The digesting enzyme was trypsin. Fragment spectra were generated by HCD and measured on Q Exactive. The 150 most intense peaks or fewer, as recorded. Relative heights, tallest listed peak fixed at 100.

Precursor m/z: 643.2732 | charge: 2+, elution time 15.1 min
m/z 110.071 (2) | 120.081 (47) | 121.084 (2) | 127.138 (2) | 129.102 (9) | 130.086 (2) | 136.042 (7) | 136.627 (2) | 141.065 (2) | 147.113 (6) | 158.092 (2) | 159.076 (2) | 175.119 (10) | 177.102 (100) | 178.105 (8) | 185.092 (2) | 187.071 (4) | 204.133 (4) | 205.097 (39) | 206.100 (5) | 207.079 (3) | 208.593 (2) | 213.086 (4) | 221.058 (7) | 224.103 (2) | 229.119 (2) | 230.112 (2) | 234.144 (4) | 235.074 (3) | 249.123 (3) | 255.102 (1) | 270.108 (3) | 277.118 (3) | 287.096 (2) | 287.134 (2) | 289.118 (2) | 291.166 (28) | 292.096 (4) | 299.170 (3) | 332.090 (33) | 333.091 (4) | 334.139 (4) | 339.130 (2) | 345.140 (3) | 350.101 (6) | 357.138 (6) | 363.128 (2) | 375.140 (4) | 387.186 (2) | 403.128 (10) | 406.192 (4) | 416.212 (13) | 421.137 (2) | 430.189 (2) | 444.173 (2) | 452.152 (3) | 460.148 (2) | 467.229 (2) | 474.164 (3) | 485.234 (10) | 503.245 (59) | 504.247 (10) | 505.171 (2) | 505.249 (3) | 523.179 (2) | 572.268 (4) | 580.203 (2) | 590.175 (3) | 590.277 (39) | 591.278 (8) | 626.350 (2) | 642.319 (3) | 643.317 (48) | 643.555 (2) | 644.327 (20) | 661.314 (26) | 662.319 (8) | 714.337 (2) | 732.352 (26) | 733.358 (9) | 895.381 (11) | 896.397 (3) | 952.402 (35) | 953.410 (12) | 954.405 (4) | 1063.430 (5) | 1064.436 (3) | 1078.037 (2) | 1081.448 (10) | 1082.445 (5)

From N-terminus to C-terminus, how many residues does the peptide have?
13 amino acid residues.

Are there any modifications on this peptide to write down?
Yes, it is modified: dioxidation on M5.

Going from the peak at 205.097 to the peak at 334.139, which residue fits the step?
Gap of 129.042 observed, consistent with residue mass 129.043 for glutamate (E).

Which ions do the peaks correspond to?
- 120.08: immonium F
- 121.08: immonium F 13C
- 129.10: y1-H2O
- 130.09: y1-NH3
- 141.07: AS-H2O internal
- 147.11: y1
- 159.08: AS internal
- 177.10: a2
- 178.11: a2 13C
- 185.09: SP internal
- 187.07: EG internal
- 205.10: b2
- 206.10: b2 13C
- 207.08: M(diox)A-CO internal
- 213.09: PD internal
- 221.06: GM(diox) internal
- 230.11: AAS internal
- 234.14: y2
- 235.07: M(diox)A internal
- 249.12: FE-CO internal
- 270.11: PDG internal
- 277.12: FE internal
- 291.17: y3
- 292.10: GM(diox)A internal
- 332.09: EGM(diox)-H2O internal
- 333.09: EGM(diox)-H2O internal 13C
- 334.14: b3
- 350.10: EGM(diox) internal
- 357.14: SPDG internal
- 406.19: y4
- 421.14: EGM(diox)A internal
- 485.23: y5-H2O
- 503.25: y5
- 504.25: y5 13C
- 505.25: y5 13C2
- 572.27: y6-H2O
- 590.28: y6
- 591.28: y6 13C
- 661.31: y7
- 662.32: y7 13C
- 714.34: y8-H2O
- 732.35: y8
- 733.36: y8 13C
- 895.38: y9
- 952.40: y10
- 953.41: y10 13C
- 954.41: y10 13C2
- 1063.43: y11-H2O
- 1064.44: y11-H2O 13C
- 1081.45: y11
- 1082.45: y11 13C

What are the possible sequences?
GFEGM(diox)AASPDGSK - 90%